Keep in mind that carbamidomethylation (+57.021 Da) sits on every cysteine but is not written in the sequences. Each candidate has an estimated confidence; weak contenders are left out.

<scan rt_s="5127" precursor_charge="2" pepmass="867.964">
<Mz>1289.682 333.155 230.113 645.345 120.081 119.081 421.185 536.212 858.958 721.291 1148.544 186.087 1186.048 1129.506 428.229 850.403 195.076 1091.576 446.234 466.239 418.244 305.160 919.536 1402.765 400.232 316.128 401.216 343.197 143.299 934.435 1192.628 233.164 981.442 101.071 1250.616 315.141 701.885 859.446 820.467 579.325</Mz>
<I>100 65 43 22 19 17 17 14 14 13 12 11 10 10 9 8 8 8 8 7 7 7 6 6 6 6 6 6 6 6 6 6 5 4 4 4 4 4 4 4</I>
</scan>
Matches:
1. QGFIPTGDVQIIGYAR [0.99]
Mods: none | Formula: C79H123N21O23 | Calculated mass: 1733.9101 Da | Explained intensity: 62% | Bonds covered: 9 of 15 | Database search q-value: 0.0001
Peaks accounted for: {"466.24": "y4+", "579.33": "y5+", "820.47": "y7+", "919.54": "y8+", "1091.58": "y10+", "1192.63": "y11+", "1289.68": "y12+", "645.35": "y12++", "1402.77": "y13+", "701.89": "y13++", "186.09": "b2+", "333.16": "b3+", "446.23": "b4+", "315.14": "b3-H2O+", "316.13": "b3-NH3+", "428.23": "b4-H2O+", "101.07": "a1+", "305.16": "a3+", "418.24": "a4+", "858.96": "precursor-H2O++", "859.45": "precursor-NH3++", "120.08": "imm F"}

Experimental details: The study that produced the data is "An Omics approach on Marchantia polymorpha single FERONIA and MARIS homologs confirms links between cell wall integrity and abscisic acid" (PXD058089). Organism of origin: Marchantia polymorpha. Digested with trypsin. Setup: Q Exactive Plus, HCD.